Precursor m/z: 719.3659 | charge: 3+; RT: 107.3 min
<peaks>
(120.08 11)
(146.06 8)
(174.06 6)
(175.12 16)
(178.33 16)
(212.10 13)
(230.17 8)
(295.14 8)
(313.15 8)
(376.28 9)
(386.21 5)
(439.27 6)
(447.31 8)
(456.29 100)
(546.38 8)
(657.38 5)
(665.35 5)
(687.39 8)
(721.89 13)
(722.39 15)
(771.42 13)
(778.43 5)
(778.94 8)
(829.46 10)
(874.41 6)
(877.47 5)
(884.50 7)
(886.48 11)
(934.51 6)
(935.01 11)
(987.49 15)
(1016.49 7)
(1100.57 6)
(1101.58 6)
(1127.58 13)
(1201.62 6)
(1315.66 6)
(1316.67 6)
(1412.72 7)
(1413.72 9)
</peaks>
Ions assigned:
* 175.12 = y1+ +R
* 456.29 = y4+ +PAL
* 665.35 = y12++
* 721.89 = y13++ +I
* 778.43 = y14++ +I
* 934.51 = y17++ +PNT
* 174.06 = b1+ +(+42.01)-M
* 439.27 = y4-NH3+
* 877.47 = y16-NH3++
* 146.06 = a1+
* 295.14 = PNT-H2O internal
* 313.15 = PNT internal
* 722.39 = y13++ isotope
* 778.94 = y14++ isotope
* 935.01 = y17++ isotope
Proposed peptide: (+42.01)-MDPNTIIEALRGTMDPALR, probability 0.90
Modified residues: acetylation on the N-terminus; Chemical formula: C91H154N26O30S2; Calculated mass: 2155.0766 Da; Matched intensity: 50%; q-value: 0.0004; Protein match: Importin-7 (IPO7, O95373); Residues: 1-19; Measured neutral mass: 2155.076 Da; Order not fixed by the main ion series: P3-T5, E8-D15, P16-L18

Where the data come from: The origin of the sample is Homo sapiens. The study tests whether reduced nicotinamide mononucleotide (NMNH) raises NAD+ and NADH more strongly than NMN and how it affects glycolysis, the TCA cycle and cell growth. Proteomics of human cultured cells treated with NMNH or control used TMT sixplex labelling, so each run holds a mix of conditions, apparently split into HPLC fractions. Sample details: material: cultured cells. Digest: trypsin. Instrument = Orbitrap Fusion Lumos; fragmentation = HCD.